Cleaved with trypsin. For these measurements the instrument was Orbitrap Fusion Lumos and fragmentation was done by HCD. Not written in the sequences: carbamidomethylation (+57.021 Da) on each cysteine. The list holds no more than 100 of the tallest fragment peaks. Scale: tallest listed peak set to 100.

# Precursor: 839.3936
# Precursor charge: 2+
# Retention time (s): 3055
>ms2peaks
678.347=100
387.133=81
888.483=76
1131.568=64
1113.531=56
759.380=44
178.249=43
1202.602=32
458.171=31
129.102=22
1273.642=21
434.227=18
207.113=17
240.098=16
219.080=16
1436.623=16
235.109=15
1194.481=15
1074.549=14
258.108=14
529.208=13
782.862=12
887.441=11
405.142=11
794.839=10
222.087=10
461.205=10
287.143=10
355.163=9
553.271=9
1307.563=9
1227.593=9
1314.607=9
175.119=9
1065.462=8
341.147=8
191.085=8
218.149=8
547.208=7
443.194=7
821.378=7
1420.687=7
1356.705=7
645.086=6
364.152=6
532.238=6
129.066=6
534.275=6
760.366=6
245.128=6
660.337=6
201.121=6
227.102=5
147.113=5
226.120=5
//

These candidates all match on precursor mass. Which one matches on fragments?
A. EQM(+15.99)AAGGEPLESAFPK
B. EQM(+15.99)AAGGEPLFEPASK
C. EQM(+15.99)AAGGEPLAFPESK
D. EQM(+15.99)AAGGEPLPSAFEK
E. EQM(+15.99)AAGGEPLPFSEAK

E
Match counts for b and y ions: 11 for A, 11 for B, 11 for C, 11 for D and 13 for E.

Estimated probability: 99%
Annotated peaks: 129.07 internal AG, 129.10 y1-H2O, 147.11 y1, 191.09 internal M(+15.99)A-CO, 201.12 y2-NH3, 207.11 internal FS-CO, 218.15 y2, 219.08 internal M(+15.99)A, 227.10 internal EP, 235.11 internal FS, 240.10 b2-H2O, 245.13 internal PF, 258.11 b2, 341.15 b3-CH4SO, 364.15 internal FSE, 387.13 b3-H2O, 405.14 b3, 434.23 y4, 458.17 b4-H2O, 461.21 internal PFSE, 529.21 b5-H2O, 532.24 internal PFSEA, 547.21 b5, 660.34 y6-H2O, 678.35 y6, 888.48 y8, 1074.55 y10, 1131.57 y11, 1202.60 y12, 1273.64 y13, 1420.69 y14